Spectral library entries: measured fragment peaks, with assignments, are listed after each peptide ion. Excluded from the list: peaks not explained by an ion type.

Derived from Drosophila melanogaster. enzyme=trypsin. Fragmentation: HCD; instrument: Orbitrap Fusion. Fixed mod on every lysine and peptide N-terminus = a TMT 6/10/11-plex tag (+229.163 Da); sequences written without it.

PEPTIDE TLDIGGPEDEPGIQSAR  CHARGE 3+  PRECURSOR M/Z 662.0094
(155.081,16%) = int GP
(158.092,3%) = y1-NH3
(175.119,11%) = y1
(199.107,11%) = int PE-CO
(227.102,18%) = int PE
(230.170,13%) = whole tag
(245.076,6%) = int ED
(246.156,3%) = y2
(268.165,5%) = int PGI
(284.123,5%) = int GPE
(303.222,3%) = a1
(316.161,2%) = y3-NH3
(324.118,4%) = int PED-H2O
(331.217,12%) = b1
(333.187,9%) = y3
(342.129,25%) = int PED
(364.705,11%) = y7++
(396.223,6%) = int PGIQ
(399.150,6%) = int GPED
(416.306,3%) = a2
(443.235,2%) = y4-H2O
(444.219,6%) = y4-NH3
(444.301,9%) = b2
(461.246,16%) = y4
(471.171,4%) = int PEDE
(559.328,100%) = b3
(574.330,7%) = y5
(631.351,25%) = y6
(644.417,5%) = a4
(672.412,21%) = b4
(710.394,2%) = y7-H2O
(711.378,7%) = y7-NH3
(728.404,97%) = y7
(729.433,25%) = b5
(758.460,7%) = a6
(768.444,3%) = b6-H2O
(786.455,61%) = b6
(839.436,7%) = y8-H2O
(857.447,13%) = y8
(972.473,13%) = y9
(984.555,2%) = a8
(1012.550,3%) = b8
(1083.504,4%) = y10-H2O
(1101.515,4%) = y10
(1127.576,7%) = b9
(1256.619,3%) = b10
(1257.622,3%) = b10 iso1
P(correct): 0.99

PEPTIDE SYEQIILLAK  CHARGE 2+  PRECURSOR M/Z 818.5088
(136.075,4%) = imm. Y
(230.170,100%) = whole tag
(289.206,12%) = a1
(317.201,32%) = b1
(371.192,4%) = int EQI
(376.275,60%) = y1
(421.171,4%) = int YEQ
(447.312,50%) = y2
(452.269,13%) = a2
(480.264,20%) = b2
(560.395,42%) = y3
(581.312,16%) = a3
(609.306,47%) = b3
(673.479,44%) = y4
(709.370,20%) = a4
(737.365,87%) = b4
(786.563,40%) = y5
(810.000,8%) = p-NH3++
(822.454,18%) = a5
(850.449,72%) = b5
(899.647,12%) = y6
(963.532,57%) = b6
(1027.704,9%) = y7
(1076.616,38%) = b7
(1156.747,4%) = y8
(1189.700,14%) = b8
(1260.735,4%) = b9
(1261.740,5%) = b9 iso1
P(correct): 0.99